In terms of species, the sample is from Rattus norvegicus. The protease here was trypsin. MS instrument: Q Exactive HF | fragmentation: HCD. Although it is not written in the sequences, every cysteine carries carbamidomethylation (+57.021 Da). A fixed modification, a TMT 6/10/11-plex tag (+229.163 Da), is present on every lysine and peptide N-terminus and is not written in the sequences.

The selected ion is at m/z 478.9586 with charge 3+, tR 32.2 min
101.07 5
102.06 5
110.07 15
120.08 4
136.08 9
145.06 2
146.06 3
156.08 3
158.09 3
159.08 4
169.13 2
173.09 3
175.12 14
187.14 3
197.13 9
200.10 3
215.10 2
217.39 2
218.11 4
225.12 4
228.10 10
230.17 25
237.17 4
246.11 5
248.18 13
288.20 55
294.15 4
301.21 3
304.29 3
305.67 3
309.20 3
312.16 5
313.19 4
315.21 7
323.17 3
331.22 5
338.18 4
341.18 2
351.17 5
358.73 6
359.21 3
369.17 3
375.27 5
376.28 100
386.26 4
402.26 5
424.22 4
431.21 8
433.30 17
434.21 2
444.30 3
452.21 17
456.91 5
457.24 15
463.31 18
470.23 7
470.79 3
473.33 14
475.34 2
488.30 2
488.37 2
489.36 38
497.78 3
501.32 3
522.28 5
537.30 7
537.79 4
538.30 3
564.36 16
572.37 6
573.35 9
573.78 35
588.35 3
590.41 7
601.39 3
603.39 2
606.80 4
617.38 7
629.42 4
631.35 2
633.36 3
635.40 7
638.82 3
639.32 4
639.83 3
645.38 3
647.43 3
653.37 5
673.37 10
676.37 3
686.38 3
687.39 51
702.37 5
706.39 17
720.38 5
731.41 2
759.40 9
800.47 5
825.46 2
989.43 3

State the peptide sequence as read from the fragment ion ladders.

In neutral form, the 3+ precursor at m/z 478.9586 has a mass of 1433.854 Da.

In the y series, reading runs from the C-terminus and begins at water plus a proton (19.018):
y1 376.28: +357.26 = K(+229.16)
y2 463.31: +87.03 = S
y3 564.36: +101.05 = T
y4 635.40: +71.04 = A
From the last y ion to the whole peptide (MH+): 799.46 = an unread stretch

Reading from the N-terminal end, the b series starts at a proton (1.007):
b1 301.21: +300.20 = A with the terminal +229.16
b2 402.26: +101.05 = T
b4 572.37: +170.11 = possibly A + V, or G + L/I
b5 687.39: +115.02 = D
b6 800.47: +113.08 = L/I

These singly charged ions give only part of the sequence: AT{170.11}DLATSK. L stands for leucine or isoleucine, which have the same mass.

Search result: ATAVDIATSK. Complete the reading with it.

Gap 170.11 -> AV (170.106)
Whole peptide: calculated 1433.850 Da, measured 1433.854.

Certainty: very high
Ion assignments: y1 +K at 376.28 | y2 +S at 463.31 | y3 +T at 564.36 | y4 +A at 635.40 | b1 +A at 301.21 | b2 +T at 402.26 | b4 +AV at 572.37 | b5 +D at 687.39 | b6 +I at 800.47 | y4-H2O at 617.38 | y4-H2O^2 at 309.20 | cleaved tag at 230.17